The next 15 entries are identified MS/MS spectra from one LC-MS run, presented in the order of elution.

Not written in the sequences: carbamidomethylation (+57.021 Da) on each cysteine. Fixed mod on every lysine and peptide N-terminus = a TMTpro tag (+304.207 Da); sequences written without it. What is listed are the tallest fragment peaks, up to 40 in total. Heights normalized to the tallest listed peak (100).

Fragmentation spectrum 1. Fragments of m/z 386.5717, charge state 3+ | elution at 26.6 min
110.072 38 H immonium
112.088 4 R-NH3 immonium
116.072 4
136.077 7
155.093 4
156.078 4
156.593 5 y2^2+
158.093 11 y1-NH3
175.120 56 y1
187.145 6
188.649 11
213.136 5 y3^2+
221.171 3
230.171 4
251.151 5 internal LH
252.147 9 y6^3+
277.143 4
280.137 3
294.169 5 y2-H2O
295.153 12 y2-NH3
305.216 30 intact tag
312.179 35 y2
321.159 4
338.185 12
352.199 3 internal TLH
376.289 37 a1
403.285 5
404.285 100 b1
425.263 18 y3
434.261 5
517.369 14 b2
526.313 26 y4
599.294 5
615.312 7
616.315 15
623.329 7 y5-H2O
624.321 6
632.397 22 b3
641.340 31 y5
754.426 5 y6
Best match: VIDTLHR (99%)

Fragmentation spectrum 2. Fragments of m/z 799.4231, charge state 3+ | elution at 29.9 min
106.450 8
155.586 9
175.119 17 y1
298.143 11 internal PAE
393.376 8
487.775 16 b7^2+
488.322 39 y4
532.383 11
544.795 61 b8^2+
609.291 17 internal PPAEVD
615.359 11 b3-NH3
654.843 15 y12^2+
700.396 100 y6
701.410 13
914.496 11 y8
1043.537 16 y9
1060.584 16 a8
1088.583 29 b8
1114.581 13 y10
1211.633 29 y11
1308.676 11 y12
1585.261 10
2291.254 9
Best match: RGNPASSNPPAEVDPDTVLR (90%)

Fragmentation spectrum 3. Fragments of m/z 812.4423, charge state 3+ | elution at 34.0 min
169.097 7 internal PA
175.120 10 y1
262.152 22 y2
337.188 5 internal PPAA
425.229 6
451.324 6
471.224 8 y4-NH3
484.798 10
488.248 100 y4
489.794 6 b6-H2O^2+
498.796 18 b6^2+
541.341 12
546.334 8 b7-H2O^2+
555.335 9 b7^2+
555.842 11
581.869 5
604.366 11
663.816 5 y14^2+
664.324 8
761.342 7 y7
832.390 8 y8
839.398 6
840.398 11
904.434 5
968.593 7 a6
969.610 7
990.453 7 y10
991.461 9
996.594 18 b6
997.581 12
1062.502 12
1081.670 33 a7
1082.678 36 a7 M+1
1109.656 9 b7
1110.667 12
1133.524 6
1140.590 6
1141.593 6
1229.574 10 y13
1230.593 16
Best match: RFTVTSLPPAASAASADPESR (90%)

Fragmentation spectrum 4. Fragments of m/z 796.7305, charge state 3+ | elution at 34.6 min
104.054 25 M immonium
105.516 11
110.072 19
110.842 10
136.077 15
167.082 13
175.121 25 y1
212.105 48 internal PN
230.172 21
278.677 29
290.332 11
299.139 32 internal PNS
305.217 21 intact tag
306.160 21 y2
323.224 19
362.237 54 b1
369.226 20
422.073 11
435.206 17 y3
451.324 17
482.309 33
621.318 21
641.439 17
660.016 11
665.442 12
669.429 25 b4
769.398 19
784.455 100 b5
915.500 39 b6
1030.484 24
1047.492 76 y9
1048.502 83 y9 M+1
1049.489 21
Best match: GPPIDMPNSQPNSQSVEMR (90%)

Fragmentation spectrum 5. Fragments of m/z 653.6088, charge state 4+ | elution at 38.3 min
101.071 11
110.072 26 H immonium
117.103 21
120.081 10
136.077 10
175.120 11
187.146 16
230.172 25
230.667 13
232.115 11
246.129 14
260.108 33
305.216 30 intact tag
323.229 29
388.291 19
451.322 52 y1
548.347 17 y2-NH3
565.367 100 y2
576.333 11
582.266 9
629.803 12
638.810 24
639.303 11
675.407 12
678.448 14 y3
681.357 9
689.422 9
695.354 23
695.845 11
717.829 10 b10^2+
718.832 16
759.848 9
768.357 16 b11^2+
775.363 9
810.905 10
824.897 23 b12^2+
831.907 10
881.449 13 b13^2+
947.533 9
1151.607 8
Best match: VCIDSEHSSDTLLATLNK (90%)

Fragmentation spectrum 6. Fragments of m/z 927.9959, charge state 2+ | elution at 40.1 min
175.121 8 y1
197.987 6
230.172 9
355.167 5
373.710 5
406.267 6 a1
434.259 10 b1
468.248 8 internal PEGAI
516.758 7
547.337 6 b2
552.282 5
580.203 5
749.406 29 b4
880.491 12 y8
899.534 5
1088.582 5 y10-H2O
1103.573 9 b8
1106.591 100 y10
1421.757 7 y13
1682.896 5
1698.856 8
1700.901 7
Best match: ELSDPEGAIIYTSR (90%)

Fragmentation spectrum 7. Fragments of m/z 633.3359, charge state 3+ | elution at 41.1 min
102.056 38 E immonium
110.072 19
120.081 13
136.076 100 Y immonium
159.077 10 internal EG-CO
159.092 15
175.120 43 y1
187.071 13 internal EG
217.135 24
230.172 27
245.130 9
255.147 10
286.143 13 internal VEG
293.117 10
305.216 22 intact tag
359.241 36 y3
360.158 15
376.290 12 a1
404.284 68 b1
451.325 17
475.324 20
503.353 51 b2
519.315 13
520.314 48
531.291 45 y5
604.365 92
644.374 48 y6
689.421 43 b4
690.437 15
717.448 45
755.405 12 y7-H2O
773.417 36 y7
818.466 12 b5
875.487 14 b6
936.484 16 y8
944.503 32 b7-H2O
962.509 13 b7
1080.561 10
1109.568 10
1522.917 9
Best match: VVEGEGSYELGDLAR (99%)

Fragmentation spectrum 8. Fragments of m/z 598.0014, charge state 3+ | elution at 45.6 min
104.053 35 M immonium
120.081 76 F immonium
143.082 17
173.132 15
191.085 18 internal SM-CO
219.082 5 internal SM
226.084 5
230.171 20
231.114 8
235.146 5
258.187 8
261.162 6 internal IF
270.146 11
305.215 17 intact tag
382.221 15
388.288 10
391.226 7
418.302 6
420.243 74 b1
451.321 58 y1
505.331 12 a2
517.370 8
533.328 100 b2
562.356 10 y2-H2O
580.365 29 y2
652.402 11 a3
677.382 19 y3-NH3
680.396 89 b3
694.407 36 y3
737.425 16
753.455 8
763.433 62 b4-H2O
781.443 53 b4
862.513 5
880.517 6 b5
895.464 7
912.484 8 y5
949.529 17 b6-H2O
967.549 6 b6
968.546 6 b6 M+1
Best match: DIFTVSMNEK (99%)

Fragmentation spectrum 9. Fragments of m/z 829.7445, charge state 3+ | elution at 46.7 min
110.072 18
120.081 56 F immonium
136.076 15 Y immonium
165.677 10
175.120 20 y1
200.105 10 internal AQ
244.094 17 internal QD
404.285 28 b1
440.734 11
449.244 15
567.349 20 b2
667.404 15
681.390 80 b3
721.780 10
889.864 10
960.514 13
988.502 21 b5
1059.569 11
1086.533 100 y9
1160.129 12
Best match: VYNFCAQDVPSAQQWVDR (90%)

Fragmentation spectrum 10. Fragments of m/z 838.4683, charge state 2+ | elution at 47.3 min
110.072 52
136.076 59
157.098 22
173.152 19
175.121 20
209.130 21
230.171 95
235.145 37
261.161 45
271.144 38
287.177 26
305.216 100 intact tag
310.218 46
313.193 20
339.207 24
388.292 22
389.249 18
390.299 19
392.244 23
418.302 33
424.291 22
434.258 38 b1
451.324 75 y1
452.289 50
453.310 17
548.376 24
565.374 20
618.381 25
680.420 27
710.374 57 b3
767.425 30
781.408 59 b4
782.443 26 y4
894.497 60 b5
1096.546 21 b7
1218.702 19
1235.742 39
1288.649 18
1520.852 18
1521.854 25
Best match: EFEALMAEK (99%)

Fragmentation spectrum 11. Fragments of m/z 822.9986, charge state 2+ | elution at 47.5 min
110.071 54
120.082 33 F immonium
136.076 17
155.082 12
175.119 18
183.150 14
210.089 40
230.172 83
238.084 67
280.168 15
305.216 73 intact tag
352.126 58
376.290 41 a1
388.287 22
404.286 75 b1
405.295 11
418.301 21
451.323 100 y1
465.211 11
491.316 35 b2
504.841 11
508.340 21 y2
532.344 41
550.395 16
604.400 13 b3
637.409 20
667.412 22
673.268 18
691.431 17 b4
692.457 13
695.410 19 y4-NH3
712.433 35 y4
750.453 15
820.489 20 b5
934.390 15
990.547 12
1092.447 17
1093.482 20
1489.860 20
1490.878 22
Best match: VSLSEIGFGK (99%)

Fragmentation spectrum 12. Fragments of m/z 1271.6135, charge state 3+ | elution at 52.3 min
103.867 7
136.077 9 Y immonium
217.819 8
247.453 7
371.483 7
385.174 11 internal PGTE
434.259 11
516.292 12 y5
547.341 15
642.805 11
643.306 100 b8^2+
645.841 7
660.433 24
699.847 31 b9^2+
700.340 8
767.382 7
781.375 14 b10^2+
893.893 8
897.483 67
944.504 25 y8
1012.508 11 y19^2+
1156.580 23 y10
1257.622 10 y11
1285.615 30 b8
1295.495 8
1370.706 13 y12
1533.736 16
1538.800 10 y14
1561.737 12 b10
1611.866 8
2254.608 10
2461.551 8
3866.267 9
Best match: RSDSYQEDIYPMTPGTEPALTPDEWLGGINR (90%)

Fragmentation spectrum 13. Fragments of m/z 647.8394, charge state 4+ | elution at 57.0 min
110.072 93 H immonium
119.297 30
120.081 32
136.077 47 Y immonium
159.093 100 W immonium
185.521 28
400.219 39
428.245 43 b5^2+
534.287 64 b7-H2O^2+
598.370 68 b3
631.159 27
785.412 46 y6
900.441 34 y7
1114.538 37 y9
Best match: VGHWAETLYLDVDSIHWSR (90%)

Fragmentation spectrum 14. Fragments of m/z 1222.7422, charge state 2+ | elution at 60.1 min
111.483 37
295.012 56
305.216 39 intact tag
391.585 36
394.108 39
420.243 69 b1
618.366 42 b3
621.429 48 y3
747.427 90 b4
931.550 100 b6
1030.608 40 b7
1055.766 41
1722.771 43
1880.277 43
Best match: DVVEIAVPENLVGAILGK (90%)

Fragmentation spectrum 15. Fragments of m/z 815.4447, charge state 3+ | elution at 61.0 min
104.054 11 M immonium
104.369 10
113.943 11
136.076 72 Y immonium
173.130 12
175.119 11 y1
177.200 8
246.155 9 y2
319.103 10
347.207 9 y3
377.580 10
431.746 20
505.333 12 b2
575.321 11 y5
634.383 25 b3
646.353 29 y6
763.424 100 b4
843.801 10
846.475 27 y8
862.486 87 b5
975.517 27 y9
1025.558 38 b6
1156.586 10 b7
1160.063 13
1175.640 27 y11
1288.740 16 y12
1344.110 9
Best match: TVEEVYMLSIESLAEVTAR (90%)

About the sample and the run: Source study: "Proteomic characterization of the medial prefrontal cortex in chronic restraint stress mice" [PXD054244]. The sample was taken from Mus musculus. The sample: material: medial prefrontal cortex. Protease used: trypsin. The peptides were measured on Orbitrap Fusion Lumos.